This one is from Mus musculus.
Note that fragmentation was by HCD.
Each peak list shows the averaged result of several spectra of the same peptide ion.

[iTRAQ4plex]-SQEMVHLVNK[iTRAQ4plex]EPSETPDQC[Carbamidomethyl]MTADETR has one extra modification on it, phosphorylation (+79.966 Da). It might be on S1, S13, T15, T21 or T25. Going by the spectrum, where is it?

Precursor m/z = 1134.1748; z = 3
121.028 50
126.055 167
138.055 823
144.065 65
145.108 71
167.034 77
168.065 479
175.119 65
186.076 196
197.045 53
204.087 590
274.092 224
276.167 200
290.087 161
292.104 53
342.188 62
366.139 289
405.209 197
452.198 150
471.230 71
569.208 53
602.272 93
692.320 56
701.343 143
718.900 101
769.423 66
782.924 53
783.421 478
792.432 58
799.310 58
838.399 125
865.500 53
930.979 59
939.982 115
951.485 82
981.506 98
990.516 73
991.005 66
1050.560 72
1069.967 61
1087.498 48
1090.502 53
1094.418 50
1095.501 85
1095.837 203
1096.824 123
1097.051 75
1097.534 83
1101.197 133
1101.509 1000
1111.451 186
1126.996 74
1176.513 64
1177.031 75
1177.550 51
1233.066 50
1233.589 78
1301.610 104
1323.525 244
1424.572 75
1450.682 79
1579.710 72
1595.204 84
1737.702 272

Modification at S1 explains y18++ at 1126.996, y21++ at 1301.610 and y15 at 1737.702; modification at S13 does not. y21++ at 1301.610, y12 at 1424.572 and y15 at 1737.702 will fit S1 but will not fit T15. y9 at 1111.451, y11 at 1323.525 and y15 at 1737.702 will fit S1 but will not fit T21. The position is S1, as in [iTRAQ4plex]-S[Phospho]QEMVHLVNK[iTRAQ4plex]EPSETPDQC[Carbamidomethyl]MTADETR.

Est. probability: 0.99
What each peak is: 175.12: y1 +R; 276.17: y2 +T; 405.21: y3 +E; 692.32: y6 +TAD; 1111.45: y9 +QC[Carbamidomethyl]M; 1323.53: y11 +PD; 1424.57: y12 +T; 1737.70: y15 +PSE; 1069.97: y17++ +K[iTRAQ4plex]E; 1127.00: y18++ +N; 1233.07: y20++ +LV; 1301.61: y21++ +H; 569.21: b3 +[iTRAQ4plex]-S[Phospho]QE; 799.31: b5 +MV; 1094.42: y9-NH3; 342.19: b2-H3PO4; 471.23: b3-H3PO4; 602.27: b4-H3PO4; 701.34: b5-H3PO4; 838.40: b6-H3PO4; 951.49: b7-H3PO4; 1050.56: b8-H3PO4; 718.90: b10-H3PO4++; 783.42: b11-H3PO4++; 939.98: b14-H3PO4++; 990.52: b15-H3PO4++; 1101.51: parent-H3PO4+++; 145.11: whole tag; 991.01: b15-H3PO4++ isotope